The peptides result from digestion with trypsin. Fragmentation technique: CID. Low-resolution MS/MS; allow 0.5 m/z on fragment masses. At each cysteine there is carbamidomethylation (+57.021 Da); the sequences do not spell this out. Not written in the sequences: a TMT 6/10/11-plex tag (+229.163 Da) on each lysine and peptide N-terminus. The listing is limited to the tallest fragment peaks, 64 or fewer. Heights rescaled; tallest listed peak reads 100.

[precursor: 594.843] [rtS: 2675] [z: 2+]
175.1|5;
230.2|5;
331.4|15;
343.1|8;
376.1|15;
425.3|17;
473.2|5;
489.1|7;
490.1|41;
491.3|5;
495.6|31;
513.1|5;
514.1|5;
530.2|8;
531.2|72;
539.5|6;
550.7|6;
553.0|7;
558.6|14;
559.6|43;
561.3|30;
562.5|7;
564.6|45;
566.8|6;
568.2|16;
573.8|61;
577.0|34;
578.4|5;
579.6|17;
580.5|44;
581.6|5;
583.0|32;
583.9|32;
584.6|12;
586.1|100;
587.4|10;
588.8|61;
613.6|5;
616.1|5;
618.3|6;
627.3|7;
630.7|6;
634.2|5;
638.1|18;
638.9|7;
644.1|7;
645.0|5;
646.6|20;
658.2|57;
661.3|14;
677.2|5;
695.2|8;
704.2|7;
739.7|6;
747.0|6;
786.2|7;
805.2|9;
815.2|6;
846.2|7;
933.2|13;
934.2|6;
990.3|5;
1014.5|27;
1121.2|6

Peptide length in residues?
Residue count: 9.

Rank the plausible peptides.
LVTDGALDR (confidence 85%) / LSDIGEGIR (confidence 10%)
Another sequence also explains some of the peaks.

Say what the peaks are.
y1 175.1, b1 343.1, y5-H2O 513.1, y5 531.2, p-H2O^2 586.1, b4 658.2, y8 846.2, b8 1014.5